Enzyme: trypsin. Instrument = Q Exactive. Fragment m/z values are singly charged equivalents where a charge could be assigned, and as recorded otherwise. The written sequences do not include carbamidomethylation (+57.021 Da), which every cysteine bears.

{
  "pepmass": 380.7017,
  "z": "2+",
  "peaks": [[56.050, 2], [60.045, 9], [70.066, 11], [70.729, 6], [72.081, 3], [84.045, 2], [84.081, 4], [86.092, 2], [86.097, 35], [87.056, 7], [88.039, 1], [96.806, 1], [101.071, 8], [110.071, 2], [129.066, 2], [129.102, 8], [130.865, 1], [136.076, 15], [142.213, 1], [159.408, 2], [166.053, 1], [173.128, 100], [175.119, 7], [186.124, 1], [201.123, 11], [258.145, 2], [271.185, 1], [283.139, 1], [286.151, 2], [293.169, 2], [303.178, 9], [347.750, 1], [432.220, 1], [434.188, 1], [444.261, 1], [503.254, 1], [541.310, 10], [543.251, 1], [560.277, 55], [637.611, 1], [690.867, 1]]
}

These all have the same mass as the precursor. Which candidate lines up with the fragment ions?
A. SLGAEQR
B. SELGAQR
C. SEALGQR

Option A: SLGAEQR. Matches among the b and y ions: 7 for A, 2 for B and 2 for C.

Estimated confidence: 98%
Peak annotations:
173.13 → a2
560.28 → y5
86.10 → immonium L/I
201.12 → b2
303.18 → y2
60.05 → a1
101.07 → immonium Q
175.12 → y1
84.05 → immonium E-H2O
286.15 → y2-NH3
258.15 → b3
129.07 → GA internal
543.25 → y5-NH3
432.22 → y3
503.25 → y4